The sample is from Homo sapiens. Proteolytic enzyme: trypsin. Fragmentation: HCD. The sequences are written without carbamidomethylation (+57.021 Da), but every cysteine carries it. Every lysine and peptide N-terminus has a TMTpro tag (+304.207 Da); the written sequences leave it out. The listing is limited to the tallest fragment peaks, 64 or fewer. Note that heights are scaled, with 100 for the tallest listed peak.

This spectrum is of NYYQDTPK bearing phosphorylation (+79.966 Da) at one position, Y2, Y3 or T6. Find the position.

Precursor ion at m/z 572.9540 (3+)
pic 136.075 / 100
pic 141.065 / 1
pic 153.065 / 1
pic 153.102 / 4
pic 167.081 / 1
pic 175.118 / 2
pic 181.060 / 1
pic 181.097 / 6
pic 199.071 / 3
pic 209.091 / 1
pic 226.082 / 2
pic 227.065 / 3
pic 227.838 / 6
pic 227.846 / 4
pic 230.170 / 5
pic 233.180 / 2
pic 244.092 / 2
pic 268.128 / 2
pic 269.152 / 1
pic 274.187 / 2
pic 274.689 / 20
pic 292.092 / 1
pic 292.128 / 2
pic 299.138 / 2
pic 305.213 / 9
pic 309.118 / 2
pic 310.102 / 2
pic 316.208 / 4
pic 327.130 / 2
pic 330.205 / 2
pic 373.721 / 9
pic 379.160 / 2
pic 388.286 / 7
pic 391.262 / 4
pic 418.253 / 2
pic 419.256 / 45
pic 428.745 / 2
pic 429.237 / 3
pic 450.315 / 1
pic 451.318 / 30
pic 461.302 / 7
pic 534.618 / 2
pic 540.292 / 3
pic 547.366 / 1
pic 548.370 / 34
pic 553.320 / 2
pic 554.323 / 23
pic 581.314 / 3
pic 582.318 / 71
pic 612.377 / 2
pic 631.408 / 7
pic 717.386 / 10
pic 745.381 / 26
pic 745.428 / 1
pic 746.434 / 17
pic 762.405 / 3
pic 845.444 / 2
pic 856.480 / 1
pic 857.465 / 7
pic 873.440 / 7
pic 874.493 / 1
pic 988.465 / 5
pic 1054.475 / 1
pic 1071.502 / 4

Position of the modification: T6. Written out: NYYQDT[Phospho]PK. A fit to b3 at 745.381, b4 at 873.440 and b5 at 988.465 is obtained with T6 and not with Y3. The fragment evidence, b2 at 582.318, b3 at 745.381 and b4 at 873.440, agrees with T6 but not with Y2.

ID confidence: 99%
Fragment ions:
ion	m/z
imm Y	136.075
b2	582.318
b1	419.256
y2	548.370
y1	451.318
b3	745.381
a2	554.323
y2++	274.689
y4-H3PO4	746.434
a3	717.386
cleaved tag	305.213
y4-H3PO4++	373.721
y3-H3PO4	631.408
b4	873.440
b5	988.465
b6-H3PO4	1071.502
a1	391.262
y3-H3PO4++	316.208
prec-H3PO4+++	540.292
int QD	244.092
int YY	327.130
int YQ	292.128
a4	845.444
int YY-CO	299.138
y5-H3PO4	874.493